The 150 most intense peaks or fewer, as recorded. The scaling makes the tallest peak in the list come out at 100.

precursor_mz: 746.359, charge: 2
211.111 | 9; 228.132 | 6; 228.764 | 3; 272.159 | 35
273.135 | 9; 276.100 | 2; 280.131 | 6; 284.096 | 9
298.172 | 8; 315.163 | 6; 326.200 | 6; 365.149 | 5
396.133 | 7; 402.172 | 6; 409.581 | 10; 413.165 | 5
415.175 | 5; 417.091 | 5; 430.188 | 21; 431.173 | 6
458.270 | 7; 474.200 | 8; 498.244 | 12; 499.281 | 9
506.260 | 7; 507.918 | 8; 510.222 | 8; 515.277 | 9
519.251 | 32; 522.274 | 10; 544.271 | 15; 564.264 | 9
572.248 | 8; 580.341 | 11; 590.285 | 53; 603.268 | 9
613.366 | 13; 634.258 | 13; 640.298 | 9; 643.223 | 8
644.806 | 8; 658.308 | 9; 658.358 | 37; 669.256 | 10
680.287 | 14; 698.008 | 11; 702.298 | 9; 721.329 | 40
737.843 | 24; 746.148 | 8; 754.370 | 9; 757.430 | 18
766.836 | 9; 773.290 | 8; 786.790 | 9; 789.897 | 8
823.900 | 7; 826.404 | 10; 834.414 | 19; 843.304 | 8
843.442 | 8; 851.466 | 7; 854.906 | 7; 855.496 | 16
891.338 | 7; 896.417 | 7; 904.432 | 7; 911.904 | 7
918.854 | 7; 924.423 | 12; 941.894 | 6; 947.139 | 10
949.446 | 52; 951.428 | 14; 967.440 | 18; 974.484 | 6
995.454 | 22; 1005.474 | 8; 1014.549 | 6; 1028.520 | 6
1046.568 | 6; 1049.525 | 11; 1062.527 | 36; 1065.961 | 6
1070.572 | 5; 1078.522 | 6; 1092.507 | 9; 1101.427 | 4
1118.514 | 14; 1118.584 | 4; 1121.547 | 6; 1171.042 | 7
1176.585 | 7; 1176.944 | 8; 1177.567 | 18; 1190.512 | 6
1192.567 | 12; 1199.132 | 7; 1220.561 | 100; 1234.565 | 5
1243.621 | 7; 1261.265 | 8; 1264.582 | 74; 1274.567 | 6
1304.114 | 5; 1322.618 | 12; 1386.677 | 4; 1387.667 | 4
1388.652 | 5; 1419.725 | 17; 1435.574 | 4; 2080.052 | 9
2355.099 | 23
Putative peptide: unidentified

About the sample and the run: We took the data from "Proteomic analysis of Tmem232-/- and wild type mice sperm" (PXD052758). Organism of origin: Mus musculus. Sample conditions: material: sperm from caudal epididymis; time: 8 weeks old; multiplexed genotypes: Tmem232 knockout and wild type. For digestion, trypsin was used. For these measurements the instrument was timsTOF Pro. Fragments with a clear isotope pattern were recalculated as singly charged ions.